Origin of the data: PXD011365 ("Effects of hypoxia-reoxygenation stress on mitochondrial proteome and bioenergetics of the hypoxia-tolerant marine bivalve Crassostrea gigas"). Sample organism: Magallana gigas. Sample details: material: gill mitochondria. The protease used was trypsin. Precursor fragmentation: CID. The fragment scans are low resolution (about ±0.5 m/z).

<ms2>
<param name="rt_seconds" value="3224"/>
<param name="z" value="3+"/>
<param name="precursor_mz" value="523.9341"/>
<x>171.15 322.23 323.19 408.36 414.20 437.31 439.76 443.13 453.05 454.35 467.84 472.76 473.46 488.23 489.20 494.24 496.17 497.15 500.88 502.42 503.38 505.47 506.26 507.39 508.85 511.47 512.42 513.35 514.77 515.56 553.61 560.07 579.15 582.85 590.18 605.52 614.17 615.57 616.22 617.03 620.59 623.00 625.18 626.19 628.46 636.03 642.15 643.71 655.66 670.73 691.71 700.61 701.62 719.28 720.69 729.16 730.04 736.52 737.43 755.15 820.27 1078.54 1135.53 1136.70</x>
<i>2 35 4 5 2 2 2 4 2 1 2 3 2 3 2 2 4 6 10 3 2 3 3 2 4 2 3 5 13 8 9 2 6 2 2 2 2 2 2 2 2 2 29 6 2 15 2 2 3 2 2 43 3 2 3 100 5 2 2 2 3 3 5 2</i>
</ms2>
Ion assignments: 322.23 y2+ +FR, 437.31 y3+ +D, 408.36 y6++ +YSK, 472.76 y7++ +E, 579.15 y9++ +VI, 636.03 y10++ +N, 700.61 y11++ +E, 729.16 y12++ +G, 171.15 b2+ +IG, 513.35 b5+ +ENV, 625.18 b11++
Possible peptides:
* IGENVIEYSKDFR (99%)
PTMs: none; Formula: C70H108N18O23; Monoisotopic mass: 1568.7835 Da; Matched intensity: 60%; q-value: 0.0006; Observed mass: 1568.780 Da; Residues the ladder does not order: Y8-K10, F12-R13